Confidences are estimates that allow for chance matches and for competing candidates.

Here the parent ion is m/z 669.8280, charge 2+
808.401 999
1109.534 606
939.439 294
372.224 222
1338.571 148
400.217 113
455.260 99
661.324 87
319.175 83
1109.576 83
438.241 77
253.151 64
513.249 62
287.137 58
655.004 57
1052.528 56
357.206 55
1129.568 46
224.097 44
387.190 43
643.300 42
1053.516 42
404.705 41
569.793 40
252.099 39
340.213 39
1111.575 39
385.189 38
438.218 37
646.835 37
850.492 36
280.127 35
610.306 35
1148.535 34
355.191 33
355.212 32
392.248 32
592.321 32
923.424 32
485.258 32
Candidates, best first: {"TQGLMPYMIER": 0.90}
Backbone bonds with an ion: 4 of 10
Peak assignments: 808.401 is y6, 1109.534 is y9, 939.439 is y7, 372.224 is a4, 400.217 is b4, 661.324 is prec-NH3^2, 513.249 is b5-H2O, 287.137 is b3, 1052.528 is y8, 404.705 is y6^2, 610.306 is b6-H2O

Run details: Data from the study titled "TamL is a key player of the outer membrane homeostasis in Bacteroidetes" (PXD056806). The sample is from Flavobacterium johnsoniae. Sample details: medium: CYE medium. The enzyme used for digestion was trypsin. Spectra were acquired on timsTOF Pro.